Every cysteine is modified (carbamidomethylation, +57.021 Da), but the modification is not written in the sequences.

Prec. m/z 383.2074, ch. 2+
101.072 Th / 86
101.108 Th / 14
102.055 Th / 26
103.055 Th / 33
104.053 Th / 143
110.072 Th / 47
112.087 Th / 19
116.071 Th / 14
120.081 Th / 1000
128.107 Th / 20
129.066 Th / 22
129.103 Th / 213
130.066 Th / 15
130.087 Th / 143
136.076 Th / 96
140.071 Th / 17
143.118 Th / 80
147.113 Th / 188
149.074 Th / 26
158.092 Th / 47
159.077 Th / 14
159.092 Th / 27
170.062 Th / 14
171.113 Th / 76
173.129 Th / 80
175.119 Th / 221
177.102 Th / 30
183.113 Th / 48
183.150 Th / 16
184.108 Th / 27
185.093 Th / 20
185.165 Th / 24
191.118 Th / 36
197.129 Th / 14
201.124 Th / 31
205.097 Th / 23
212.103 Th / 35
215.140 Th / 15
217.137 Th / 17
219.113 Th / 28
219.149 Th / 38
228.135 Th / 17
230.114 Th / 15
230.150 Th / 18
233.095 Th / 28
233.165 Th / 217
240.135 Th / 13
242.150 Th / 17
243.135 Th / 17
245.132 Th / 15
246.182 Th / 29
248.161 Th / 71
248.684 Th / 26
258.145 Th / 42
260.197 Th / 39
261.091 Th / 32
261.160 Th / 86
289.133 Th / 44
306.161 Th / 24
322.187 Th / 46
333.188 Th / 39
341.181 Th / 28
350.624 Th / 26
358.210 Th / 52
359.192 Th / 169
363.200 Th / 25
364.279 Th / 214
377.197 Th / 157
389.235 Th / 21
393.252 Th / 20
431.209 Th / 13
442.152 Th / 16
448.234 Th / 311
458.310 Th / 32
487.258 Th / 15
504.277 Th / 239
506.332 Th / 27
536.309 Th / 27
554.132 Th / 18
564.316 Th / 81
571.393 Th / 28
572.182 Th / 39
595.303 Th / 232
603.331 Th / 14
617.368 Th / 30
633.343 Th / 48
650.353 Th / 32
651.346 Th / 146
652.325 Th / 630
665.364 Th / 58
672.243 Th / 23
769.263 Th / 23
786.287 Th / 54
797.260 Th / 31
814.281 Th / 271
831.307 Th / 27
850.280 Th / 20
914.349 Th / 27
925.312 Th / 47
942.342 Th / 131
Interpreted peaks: 120.081 Imm-F | 652.325 y(6) | 448.234 y(4) | 595.303 y(5) | 175.119 y(1) | 377.197 y(3) | 104.053 Imm-M | 143.118 a(2) | 171.113 b(2) | 158.092 y(1)-NH3 | 289.133 y(2)-NH3 | 191.118 int(FA-CO) | 177.102 int(GF-CO) | 219.113 int(FA) | 306.161 y(2) | 205.097 int(GF) | 112.087 Imm-R-NH3 | 431.209 y(4)-NH3
Best hit: LGFAAMR - firm
Mods: none; Calculated mass: 764.4003 Da; Mass error: -0.1 ppm; Matched intensity: 43%; Bonds covered: 6 of 6; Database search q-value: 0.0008; Order not shown by the fragments: none

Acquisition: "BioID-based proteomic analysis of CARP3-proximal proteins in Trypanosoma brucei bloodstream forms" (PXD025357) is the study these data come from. The sample under study is from Trypanosoma brucei. The sample: material: cells; time: bloodstream form. Digestion protease: trypsin. MS/MS acquired on Q Exactive. Fragment m/z values are singly charged equivalents where a charge could be assigned, and as recorded otherwise.